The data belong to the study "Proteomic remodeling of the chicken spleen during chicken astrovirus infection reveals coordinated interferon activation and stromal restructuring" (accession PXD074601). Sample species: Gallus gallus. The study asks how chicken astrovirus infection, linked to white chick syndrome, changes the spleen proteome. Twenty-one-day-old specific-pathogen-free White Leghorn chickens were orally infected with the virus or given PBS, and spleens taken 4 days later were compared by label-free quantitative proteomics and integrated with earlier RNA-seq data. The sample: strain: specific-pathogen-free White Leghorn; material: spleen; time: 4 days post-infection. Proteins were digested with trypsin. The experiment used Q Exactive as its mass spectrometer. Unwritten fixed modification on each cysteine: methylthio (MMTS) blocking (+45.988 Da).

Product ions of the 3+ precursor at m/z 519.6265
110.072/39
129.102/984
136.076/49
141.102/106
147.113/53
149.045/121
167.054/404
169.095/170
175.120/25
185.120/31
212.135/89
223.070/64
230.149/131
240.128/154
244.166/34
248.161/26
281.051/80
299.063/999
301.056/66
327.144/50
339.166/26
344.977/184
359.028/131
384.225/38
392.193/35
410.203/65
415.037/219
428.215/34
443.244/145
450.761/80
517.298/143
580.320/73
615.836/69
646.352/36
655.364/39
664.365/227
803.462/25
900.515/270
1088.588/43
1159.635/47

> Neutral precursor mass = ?
1555.858 Da. Working: subtract the proton mass 1.00728 from the m/z, then multiply by 3.

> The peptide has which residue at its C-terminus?
Lysine [K].

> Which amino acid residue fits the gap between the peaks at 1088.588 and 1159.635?
Spacing 71.047 -> alanine (A), residue mass 71.037.

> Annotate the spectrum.
y1 = 147.113, y2 = 248.161, y5 = 517.298, y8 = 803.462, y9 = 900.515, y9++ = 450.761, y11 = 1088.588, y12 = 1159.635, y12++ = 580.320, y13++ = 615.836, y14++ = 664.365, y14+++ = 443.244, b2 = 230.149, b14++ = 655.364, y1-H2O = 129.102, b14-H2O++ = 646.352, internal-PSAK = 384.225, internal-PAAST = 428.215

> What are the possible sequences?
1. TKPAASTPSAKPTATK | high